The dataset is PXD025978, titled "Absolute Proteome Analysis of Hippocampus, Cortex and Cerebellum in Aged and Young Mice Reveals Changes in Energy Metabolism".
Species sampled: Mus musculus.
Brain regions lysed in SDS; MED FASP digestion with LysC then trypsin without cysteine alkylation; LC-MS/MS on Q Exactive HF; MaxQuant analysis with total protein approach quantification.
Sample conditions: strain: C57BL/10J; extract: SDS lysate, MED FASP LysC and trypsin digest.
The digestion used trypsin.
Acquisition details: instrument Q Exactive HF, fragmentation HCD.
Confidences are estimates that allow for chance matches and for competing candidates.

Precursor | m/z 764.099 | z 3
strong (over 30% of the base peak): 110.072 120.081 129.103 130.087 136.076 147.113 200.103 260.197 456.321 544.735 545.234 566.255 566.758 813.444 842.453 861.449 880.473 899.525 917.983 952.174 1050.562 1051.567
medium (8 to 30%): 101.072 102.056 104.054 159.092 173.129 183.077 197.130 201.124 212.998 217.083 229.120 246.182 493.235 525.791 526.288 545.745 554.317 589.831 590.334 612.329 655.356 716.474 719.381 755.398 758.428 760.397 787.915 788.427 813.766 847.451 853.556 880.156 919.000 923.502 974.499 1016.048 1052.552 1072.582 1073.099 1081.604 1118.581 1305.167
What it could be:
1. KPEERSPLVAAMQHFLPVLK, 99%
Bonds covered: 10 of 19 | Source protein: Importin-7 (Ipo7, Q9EPL8) | Protein positions: 163-182
Fragment ions: imm. Q (101.072), imm. E (102.056), imm. M (104.054), imm. H (110.072), imm. F (120.081), y1-H2O (129.103), y1-NH3 (130.087), y1 (147.113), y2 (260.197), y4 (456.321), b10^2+ (554.317), b11^2+ (589.831), b11^2+ 13C (590.334), b12^2+ (655.356), y6 (716.474), b13^2+ (719.381), precursor-NH3^3+ (758.428), b14^2+ (787.915), b15^2+ (861.449), b16^2+ (917.983), b18^2+ (1016.048), b19^2+ (1072.582), y19-NH3^2+ (1073.099), y19^2+ (1081.604)